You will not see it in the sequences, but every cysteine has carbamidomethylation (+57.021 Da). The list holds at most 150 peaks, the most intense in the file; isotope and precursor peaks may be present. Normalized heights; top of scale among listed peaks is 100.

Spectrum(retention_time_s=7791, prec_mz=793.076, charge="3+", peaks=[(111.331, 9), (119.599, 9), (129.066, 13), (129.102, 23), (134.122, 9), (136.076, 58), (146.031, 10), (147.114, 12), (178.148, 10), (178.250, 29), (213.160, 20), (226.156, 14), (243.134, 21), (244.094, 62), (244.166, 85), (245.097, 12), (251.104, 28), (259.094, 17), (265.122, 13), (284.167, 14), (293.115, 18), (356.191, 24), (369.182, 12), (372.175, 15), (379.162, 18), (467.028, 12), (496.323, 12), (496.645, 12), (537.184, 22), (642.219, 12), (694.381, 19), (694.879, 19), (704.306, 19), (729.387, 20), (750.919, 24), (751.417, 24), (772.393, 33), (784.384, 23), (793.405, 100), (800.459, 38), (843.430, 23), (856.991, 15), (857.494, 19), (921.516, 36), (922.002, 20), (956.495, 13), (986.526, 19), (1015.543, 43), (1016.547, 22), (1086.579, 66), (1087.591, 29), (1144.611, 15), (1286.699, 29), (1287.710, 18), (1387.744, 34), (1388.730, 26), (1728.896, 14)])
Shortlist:
  GADYEEIVLTSIAGEDKTQIPK	confident, 99%
Monoisotopic mass: 2376.2060 Da
Matched intensity: 60%
Protein's organism: Caenorhabditis elegans
Residues the ladder does not order: G1-A2, Y4-E5, S11-I12, G14-I20
Peak assignments: b2 = 129.07, y1-H2O = 129.10, Imm-Y = 136.08, y1 = 147.11, internal-IV = 213.16, y2-H2O = 226.16, internal-EI = 243.13, b3 = 244.09, y2 = 244.17, b3 M+1 = 245.10, internal-EE = 259.09, internal-YE = 293.12, internal-EEI = 372.18, internal-DYEE = 537.18, y13++ = 694.38, y13++ M+1 = 694.88, y14++ = 750.92, y14++ M+1 = 751.42, y15++ = 800.46, y16++ = 856.99, y16++ M+1 = 857.49, y17++ = 921.52, y9 = 1015.54, y9 M+1 = 1016.55, y10 = 1086.58, y10 M+1 = 1087.59, y12 = 1286.70, y12 M+1 = 1287.71, y13 = 1387.74

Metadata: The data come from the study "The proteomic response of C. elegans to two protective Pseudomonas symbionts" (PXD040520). Sample organism: Caenorhabditis elegans. Sample details: material: whole body; genotype: wild type; treatment: Escherichia coli OP50 (control); time: 12 h post L4 (young adult); medium: peptone-free medium plates. Digestion protease: trypsin. Tandem mass spectra were obtained on Orbitrap Fusion Lumos by means of HCD fragmentation.